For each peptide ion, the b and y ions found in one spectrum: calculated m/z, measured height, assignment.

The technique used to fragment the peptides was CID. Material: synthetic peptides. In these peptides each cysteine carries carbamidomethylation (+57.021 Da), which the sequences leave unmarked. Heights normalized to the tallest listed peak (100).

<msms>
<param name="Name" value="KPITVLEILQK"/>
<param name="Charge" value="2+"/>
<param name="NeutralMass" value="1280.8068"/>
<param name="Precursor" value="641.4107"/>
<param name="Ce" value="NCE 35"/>
<mz_values>226.155 270.181 275.171 326.723 339.239 372.237 388.255 391.245 421.771 440.287 472.295 501.340 504.329 539.355 568.358 577.363 630.382 652.439 743.466 781.482 842.535 894.566 943.582 1007.650 1056.666 1135.708 1153.719</mz_values>
<intensity_values>12.4 3.1 11.6 1.1 12.7 3.2 20.0 3.2 1.6 13.3 1.1 38.6 3.5 37.9 29.7 58.5 30.3 13.9 62.9 34.7 28.5 29.3 87.6 47.1 51.2 31.7 100.0</intensity_values>
<label>"b2" "b5++" "y2" "b6++" "b3" "y6++" "y3" "b7++" "y7++" "b4" "y8++" "y4" "b9++" "b5" "b10++" "y10++" "y5" "b6" "y6" "b7" "y7" "b8" "y8" "b9" "y9" "b10" "y10"</label>
</msms>

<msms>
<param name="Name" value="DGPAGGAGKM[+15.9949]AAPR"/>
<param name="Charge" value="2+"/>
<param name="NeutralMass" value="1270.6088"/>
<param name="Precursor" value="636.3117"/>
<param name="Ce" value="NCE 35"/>
<mz_values>270.108 272.172 341.146 343.209 356.175 373.703 398.167 409.221 414.246 429.692 437.732 455.188 465.211 466.243 500.729 501.761 526.226 549.256 550.287 561.281 578.798 583.247 689.376 711.342 746.398 817.435 858.377 874.456 929.415 931.478 1000.452 1002.515 1097.504</mz_values>
<intensity_values>1.5 4.0 1.0 1.7 0.1 0.2 1.3 0.2 2.1 0.1 1.7 1.0 0.1 5.2 0.1 0.5 1.8 0.1 11.4 4.3 100.0 0.8 1.4 1.1 7.4 3.4 0.3 5.8 0.9 8.0 3.3 1.8 0.2</intensity_values>
<label>"b3" "y2" "b4" "y3" "b9++" "y7++" "b5" "y8++" "y4" "b10++" "y9++" "b6" "b11++" "y10++" "b12++" "y11++" "b7" "b13++" "y12++" "y5" "y13++" "b8" "y6" "b9" "y7" "y8" "b10" "y9" "b11" "y10" "b12" "y11" "b13"</label>
</msms>

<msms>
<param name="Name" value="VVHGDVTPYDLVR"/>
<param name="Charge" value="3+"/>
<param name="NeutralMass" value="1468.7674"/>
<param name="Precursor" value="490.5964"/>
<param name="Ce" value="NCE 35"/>
<mz_values>175.119 199.144 251.653 274.187 304.164 333.184 336.203 354.687 381.711 387.271 393.224 403.214 432.235 481.769 484.745 502.298 508.251 542.259 598.801 607.320 636.323 648.335 665.362 708.367 762.414 863.462 968.484 1083.510</mz_values>
<intensity_values>0.7 0.4 0.4 2.0 0.3 0.5 0.2 23.4 100.0 3.9 0.3 4.4 3.7 3.8 10.2 9.3 0.9 4.3 4.4 4.0 0.4 0.9 5.8 44.1 36.9 0.1 0.2 0.2</intensity_values>
<label>"y1" "b2" "y4++" "y2" "b6++" "y5++" "b3" "b7++" "y6++" "y3" "b4" "b8++" "y7++" "y8++" "b9++" "y4" "b5" "b10++" "b11++" "b6" "y11++" "b12++" "y5" "b7" "y6" "y7" "b9" "b10"</label>
</msms>